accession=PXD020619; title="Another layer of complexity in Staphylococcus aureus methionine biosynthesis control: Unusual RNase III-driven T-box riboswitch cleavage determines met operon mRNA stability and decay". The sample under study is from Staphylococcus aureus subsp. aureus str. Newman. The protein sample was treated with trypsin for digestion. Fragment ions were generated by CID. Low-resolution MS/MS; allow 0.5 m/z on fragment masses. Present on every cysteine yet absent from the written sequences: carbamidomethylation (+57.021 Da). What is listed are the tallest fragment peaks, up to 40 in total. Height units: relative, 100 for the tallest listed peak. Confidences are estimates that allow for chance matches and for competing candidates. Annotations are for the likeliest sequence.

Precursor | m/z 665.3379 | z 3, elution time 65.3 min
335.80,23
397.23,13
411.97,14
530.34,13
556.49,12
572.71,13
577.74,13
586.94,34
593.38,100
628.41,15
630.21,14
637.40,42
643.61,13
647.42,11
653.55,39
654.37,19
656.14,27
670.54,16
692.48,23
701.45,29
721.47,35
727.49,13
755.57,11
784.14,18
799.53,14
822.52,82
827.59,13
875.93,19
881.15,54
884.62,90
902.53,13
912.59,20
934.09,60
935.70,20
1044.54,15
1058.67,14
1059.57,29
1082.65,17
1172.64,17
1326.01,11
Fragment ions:
y3 397.23
y7^2 411.97
b9^2 530.34
b10^2 586.94
y5 593.38
b11-18^2 628.41
b11^2 637.40
b12-18^2 692.48
b12^2 701.45
y6 721.47
b14^2 799.53
y7 822.52
b15^2 881.15
b8 912.59
y8 935.70
b9 1059.57
y9 1082.65
b10 1172.64
Ranked matches:
1) KIESGM(ox)SYFITQPVYSK (very likely)
Modifications: oxidation on M6 | Chemical formula: C91H140N20O28S | Precursor error: +2.6 ppm | Matched intensity: 54% | Backbone bonds with an ion: 7 of 16 | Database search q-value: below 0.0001 | Neutral mass: 1992.992 Da | Order taken from the database: K1-Y8, P13-V14, S16-K17